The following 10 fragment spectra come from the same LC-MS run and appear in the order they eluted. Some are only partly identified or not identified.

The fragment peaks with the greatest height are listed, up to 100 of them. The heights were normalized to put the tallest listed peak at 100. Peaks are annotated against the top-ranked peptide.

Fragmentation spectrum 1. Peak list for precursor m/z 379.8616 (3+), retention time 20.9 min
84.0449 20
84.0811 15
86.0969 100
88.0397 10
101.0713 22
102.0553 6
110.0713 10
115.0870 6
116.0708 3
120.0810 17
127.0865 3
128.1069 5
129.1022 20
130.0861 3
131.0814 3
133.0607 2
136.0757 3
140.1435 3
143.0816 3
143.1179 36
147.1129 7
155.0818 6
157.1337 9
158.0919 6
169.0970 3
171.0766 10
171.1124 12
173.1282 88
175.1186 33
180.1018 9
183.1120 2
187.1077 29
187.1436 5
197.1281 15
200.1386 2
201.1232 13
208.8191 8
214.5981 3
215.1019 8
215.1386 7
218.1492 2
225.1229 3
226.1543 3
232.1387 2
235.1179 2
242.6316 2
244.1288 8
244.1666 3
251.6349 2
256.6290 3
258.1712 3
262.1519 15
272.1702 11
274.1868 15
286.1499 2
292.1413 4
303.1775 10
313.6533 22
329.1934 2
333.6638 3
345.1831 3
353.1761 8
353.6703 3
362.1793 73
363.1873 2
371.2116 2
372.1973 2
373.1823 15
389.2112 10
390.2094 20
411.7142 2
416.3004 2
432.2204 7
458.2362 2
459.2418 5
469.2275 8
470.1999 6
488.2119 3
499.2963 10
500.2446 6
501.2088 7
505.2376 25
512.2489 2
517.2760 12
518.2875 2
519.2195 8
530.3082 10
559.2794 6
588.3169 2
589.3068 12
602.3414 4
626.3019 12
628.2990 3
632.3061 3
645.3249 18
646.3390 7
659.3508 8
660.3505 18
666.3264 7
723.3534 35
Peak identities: 84.0449 [imm(E-H2O)], 88.0397 [imm(D)], 101.0713 [imm(Q)], 102.0553 [imm(E)], 110.0713 [imm(H)], 158.0919 [y1-NH3], 173.1282 [a2], 175.1186 [y1], 183.1120 [b2-H2O], 201.1232 [b2], 286.1499 [y2-NH3], 303.1775 [y2], 313.6533 [y4²⁺], 353.1761 [y5-H2O²⁺], 353.6703 [y5-NH3²⁺], 362.1793 [y5²⁺], 411.7142 [y6²⁺], 432.2204 [y3], 469.2275 [y7²⁺], 626.3019 [y4], 723.3534 [y5]
Peptide call: TVDVPH[Carbamidomethyl]EQR
Confidence in the match: more likely than not

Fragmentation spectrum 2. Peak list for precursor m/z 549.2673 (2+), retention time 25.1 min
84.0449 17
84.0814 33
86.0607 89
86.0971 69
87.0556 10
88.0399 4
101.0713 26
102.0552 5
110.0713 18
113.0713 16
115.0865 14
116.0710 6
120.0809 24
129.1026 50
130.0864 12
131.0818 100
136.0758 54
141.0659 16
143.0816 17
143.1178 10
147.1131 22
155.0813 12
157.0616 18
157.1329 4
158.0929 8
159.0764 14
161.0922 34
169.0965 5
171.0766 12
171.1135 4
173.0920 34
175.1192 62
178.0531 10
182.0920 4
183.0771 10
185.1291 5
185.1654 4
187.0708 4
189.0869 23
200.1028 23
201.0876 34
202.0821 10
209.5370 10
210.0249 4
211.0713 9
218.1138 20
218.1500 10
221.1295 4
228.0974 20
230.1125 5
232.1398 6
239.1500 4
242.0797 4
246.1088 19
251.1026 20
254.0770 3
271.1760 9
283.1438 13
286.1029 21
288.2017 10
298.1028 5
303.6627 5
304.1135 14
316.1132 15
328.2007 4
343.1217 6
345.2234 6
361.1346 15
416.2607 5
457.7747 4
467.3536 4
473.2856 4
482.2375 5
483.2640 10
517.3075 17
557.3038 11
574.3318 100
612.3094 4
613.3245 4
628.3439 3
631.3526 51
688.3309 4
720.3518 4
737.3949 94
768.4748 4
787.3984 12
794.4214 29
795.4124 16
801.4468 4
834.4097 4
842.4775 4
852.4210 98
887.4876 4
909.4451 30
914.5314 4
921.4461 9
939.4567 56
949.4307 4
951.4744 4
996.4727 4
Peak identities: 84.0449 [imm(Q-NH3)], 86.0971 [imm(L/I)], 88.0399 [imm(D)], 101.0713 [imm(Q)], 131.0818 [a1], 136.0758 [imm(Y)], 158.0929 [y1-NH3], 159.0764 [b1], 175.1192 [y1], 218.1138 [a2], 228.0974 [b2-H2O], 230.1125 [int. TQ], 246.1088 [b2], 271.1760 [y2-NH3], 288.2017 [y2], 343.1217 [b3-H2O], 361.1346 [b3], 416.2607 [y3], 517.3075 [y4], 557.3038 [y5-NH3], 574.3318 [y5], 737.3949 [y6], 834.4097 [y7-H2O], 852.4210 [y7], 921.4461 [y8-H2O], 939.4567 [y8]
Peptide call: [Carbamidomethyl]-TSDYGTQLR
Confidence in the match: more likely than not

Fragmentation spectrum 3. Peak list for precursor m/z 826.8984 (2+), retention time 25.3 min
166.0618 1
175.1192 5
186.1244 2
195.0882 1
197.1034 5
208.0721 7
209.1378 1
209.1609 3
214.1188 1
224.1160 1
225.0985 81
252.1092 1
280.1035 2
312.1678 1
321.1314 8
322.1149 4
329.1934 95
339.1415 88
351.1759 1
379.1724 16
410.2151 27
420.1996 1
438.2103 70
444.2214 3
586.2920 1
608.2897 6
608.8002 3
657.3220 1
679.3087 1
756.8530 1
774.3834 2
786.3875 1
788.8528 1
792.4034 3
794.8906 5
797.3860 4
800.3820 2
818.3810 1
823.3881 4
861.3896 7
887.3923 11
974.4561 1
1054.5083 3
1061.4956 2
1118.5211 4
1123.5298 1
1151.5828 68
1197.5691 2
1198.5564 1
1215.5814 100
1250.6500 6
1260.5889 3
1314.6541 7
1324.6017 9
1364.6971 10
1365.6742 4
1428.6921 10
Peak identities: none
Peptide call: not identified

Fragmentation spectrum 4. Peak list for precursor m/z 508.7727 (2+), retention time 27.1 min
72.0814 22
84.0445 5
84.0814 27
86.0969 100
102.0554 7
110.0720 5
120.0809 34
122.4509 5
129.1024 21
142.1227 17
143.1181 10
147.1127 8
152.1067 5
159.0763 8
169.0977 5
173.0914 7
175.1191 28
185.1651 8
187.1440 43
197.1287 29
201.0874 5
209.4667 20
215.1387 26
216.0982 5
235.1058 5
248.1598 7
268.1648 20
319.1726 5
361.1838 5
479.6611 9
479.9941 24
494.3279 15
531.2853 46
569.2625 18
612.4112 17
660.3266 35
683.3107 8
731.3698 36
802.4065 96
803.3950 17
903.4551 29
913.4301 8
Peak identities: 84.0445 [imm(E-H2O)], 86.0969 [imm(L/I)], 102.0554 [imm(E)], 173.0914 [int. TA], 175.1191 [y1], 187.1440 [a2], 197.1287 [b2-H2O], 201.0874 [int. AE], 215.1387 [b2], 268.1648 [b3-H2O], 361.1838 [y2], 531.2853 [y4], 660.3266 [y5], 731.3698 [y6], 802.4065 [y7], 903.4551 [y8]
Peptide call: LTAAEGLE[Carbamidomethyl]R
Confidence in the match: highly likely
Intensity explained: 61%; Bond coverage: 7 of 8

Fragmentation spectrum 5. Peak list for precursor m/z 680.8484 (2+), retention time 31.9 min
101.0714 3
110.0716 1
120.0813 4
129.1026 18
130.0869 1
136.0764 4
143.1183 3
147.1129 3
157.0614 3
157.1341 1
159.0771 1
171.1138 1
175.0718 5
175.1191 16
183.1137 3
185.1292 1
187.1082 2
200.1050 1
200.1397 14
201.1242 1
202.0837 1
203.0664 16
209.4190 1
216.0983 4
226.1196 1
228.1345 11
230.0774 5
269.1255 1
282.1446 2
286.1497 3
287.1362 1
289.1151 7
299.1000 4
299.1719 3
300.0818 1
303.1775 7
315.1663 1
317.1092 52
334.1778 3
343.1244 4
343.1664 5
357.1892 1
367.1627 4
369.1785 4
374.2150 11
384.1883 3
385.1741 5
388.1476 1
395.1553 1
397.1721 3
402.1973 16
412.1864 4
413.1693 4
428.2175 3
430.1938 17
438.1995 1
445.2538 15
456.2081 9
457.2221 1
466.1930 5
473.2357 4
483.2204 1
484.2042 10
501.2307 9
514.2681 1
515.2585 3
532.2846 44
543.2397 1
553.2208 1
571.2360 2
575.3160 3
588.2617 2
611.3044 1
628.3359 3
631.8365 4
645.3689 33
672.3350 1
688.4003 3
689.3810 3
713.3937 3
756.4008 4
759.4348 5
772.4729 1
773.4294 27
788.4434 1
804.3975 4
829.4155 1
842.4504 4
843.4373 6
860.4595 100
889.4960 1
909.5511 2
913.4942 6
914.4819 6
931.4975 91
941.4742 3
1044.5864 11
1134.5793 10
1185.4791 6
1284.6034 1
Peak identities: 129.1026 [y1-H2O], 130.0869 [y1-NH3], 147.1129 [y1], 159.0771 [a2], 216.0983 [int. GSA], 228.1345 [int. AVG], 286.1497 [int. GK[Carbamyl]G], 315.1663 [int. SNL], 402.1973 [a5], 412.1864 [b5-H2O], 430.1938 [b5], 473.2357 [a6], 483.2204 [b6-H2O], 501.2307 [b6], 588.2617 [b7], 672.3350 [precursor-NH3²⁺], 756.4008 [y7-NH3], 773.4294 [y7], 842.4504 [y8-H2O], 843.4373 [y8-NH3], 860.4595 [y8], 913.4942 [y9-H2O], 931.4975 [y9]
Peptide call: DAVGSASNLGK[Carbamyl]GNK
Confidence in the match: less likely
Close rivals: DAVGSASNLGKGNK[Carbamyl] - less likely
Localization is not certain.

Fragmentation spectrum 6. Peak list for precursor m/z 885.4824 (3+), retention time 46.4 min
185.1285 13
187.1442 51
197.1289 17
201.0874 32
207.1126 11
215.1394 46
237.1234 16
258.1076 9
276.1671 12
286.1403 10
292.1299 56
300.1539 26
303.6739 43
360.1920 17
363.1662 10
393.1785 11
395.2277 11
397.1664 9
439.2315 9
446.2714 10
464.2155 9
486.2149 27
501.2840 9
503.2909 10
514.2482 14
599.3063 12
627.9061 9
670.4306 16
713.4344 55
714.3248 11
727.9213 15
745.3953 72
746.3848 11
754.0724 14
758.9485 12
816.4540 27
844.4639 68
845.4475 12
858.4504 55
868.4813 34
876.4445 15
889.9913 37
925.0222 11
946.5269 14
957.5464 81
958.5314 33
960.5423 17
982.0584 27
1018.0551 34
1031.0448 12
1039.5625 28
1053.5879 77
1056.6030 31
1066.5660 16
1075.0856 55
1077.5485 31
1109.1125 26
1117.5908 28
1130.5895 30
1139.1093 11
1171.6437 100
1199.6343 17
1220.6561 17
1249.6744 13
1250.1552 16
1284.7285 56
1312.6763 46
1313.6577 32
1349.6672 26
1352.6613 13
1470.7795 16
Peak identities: 187.1442 [a2], 197.1289 [b2-H2O], 215.1394 [b2], 258.1076 [int. ADA], 300.1539 [int. DAL], 360.1920 [b3-H2O], 363.1662 [int. YQA], 393.1785 [int. TYQ], 446.2714 [y3], 464.2155 [int. TYQA], 503.2909 [y4], 627.9061 [y11²⁺], 713.4344 [y6], 758.9485 [y13²⁺], 816.4540 [y14²⁺], 858.4504 [b8-H2O], 876.4445 [b8], 889.9913 [y15²⁺], 946.5269 [y16²⁺], 982.0584 [y17²⁺], 1031.0448 [y18-NH3²⁺], 1039.5625 [y18²⁺], 1066.5660 [y19-NH3²⁺], 1075.0856 [y19²⁺], 1130.5895 [y20-NH3²⁺], 1139.1093 [y20²⁺], 1220.6561 [y21²⁺]
Peptide call: ITYQADALFDFDKATLKPLGKQK[Carbamyl]
Confidence in the match: about even
Close rivals: ITYQADALFDFDKATLKPLGK[Carbamyl]QK - about even
Localization is not certain.

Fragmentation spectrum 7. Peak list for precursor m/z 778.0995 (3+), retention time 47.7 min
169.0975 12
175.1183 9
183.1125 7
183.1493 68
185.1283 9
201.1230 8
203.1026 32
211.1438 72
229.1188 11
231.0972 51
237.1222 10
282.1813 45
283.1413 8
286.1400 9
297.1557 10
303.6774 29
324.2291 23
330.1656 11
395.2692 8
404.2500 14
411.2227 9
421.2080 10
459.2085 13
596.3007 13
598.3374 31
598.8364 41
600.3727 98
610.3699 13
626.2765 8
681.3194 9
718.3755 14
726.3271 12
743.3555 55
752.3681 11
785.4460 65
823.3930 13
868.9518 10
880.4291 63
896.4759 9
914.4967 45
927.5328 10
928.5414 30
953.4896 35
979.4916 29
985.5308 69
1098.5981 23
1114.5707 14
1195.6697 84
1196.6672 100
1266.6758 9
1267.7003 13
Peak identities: none
Peptide call: unknown

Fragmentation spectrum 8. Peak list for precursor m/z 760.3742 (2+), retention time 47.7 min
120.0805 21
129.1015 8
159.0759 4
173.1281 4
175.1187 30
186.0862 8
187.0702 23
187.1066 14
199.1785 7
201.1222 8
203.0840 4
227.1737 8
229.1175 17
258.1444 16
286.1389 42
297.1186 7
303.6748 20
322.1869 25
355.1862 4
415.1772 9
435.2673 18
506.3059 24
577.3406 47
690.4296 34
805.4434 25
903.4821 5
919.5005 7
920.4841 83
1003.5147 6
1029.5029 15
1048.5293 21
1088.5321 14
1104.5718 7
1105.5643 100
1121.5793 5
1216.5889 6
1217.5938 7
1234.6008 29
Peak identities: 120.0805 [imm(F)], 159.0759 [a2], 175.1187 [y1], 186.0862 [int. GQ], 187.0702 [b2], 201.1222 [int. VE-CO], 229.1175 [int. VE], 258.1444 [a3], 286.1389 [b3], 322.1869 [y2], 415.1772 [b4], 435.2673 [y3], 506.3059 [y4], 577.3406 [y5], 690.4296 [y6], 805.4434 [y7], 920.4841 [y8], 1048.5293 [y9], 1088.5321 [y10-NH3], 1105.5643 [y10], 1216.5889 [y11-H2O], 1217.5938 [y11-NH3], 1234.6008 [y11]
Peptide call: ADVEGQN[Deamidated]DIAALFR
Confidence in the match: more likely than not
Close rivals: ADVEGQN[Deamidated]DLAALFR - less likely
These differ only by I and L, which have the same mass.

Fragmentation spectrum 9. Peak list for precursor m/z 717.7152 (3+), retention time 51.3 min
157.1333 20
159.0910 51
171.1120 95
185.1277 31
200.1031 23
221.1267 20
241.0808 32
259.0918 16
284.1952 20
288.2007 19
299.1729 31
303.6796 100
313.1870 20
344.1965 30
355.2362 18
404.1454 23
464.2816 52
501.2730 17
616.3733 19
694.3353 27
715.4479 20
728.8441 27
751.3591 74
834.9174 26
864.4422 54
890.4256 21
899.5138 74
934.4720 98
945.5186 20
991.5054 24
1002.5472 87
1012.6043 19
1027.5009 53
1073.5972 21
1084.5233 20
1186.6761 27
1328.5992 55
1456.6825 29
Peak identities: 157.1333 [int. AI-CO], 171.1120 [b2], 185.1277 [int. AI], 200.1031 [int. AQ], 284.1952 [b3], 313.1870 [int. IAQ], 355.2362 [b4], 464.2816 [y4], 728.8441 [y12²⁺], 751.3591 [y6], 834.9174 [y14²⁺], 864.4422 [y7], 890.4256 [y15-NH3²⁺], 934.4720 [y16²⁺], 1027.5009 [y8], 1084.5233 [y9], 1328.5992 [y11], 1456.6825 [y12]
Peptide call: VAIAQVLKDEGYID[Carbamidomethyl]DFAVK
Confidence in the match: about even
Close rivals: VAIAQVLKDEGYIDD[Carbamidomethyl]FAVK - less likely
Localization is not certain.

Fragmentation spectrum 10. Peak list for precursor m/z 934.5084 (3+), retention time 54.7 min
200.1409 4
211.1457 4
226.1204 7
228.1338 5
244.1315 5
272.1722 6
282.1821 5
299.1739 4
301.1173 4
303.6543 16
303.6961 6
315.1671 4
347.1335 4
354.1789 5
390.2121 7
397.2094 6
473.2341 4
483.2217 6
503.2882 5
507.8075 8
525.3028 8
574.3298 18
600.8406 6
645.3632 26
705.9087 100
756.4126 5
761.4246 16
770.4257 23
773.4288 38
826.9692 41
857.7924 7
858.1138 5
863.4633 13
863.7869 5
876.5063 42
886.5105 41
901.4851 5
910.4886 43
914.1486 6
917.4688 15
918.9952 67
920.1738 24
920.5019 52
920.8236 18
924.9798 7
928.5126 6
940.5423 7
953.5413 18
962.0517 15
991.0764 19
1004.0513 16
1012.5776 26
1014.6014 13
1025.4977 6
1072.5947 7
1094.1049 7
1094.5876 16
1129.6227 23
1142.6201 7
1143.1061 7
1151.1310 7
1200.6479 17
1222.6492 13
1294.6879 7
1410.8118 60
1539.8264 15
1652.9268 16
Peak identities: 200.1409 [a3], 211.1457 [int. PL], 228.1338 [b3], 282.1821 [int. PLA], 315.1671 [b4], 354.1789 [b5-H2O], 390.2121 [y4], 397.2094 [int. PLAD], 483.2217 [b6-H2O], 503.2882 [y5], 507.8075 [y10²⁺], 525.3028 [int. PLADK], 574.3298 [y6], 600.8406 [y12²⁺], 645.3632 [y7], 705.9087 [y14²⁺], 756.4126 [y8-NH3], 761.4246 [y15-H2O²⁺], 770.4257 [y15²⁺], 773.4288 [y8], 826.9692 [y16²⁺], 876.5063 [y17²⁺], 886.5105 [y9], 928.5126 [precursor-H2O³⁺], 953.5413 [y18-NH3²⁺], 962.0517 [y18²⁺], 1004.0513 [y19-NH3²⁺], 1012.5776 [y19²⁺], 1014.6014 [y10], 1094.1049 [y20²⁺], 1129.6227 [y11], 1142.6201 [y21-NH3²⁺], 1151.1310 [y21²⁺], 1200.6479 [y12], 1410.8118 [y14], 1539.8264 [y15], 1652.9268 [y16]
Peptide call: GLGSGENYTK[Carbamyl]VLEPLADKLQAALGASR
Confidence in the match: highly likely
Intensity explained: 62%; Bond coverage: 19 of 26

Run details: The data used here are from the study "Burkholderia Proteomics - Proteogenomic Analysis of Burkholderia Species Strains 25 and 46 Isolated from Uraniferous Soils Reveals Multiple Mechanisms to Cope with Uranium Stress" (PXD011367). Species sampled: Burkholderia sp. H5.7(2011). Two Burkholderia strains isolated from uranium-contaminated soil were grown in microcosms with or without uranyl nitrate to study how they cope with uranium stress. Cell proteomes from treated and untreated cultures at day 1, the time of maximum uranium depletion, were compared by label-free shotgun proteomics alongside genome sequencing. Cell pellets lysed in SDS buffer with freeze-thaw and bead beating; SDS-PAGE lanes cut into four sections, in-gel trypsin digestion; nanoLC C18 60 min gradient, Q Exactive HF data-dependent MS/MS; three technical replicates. Enzyme used for proteolysis: trypsin.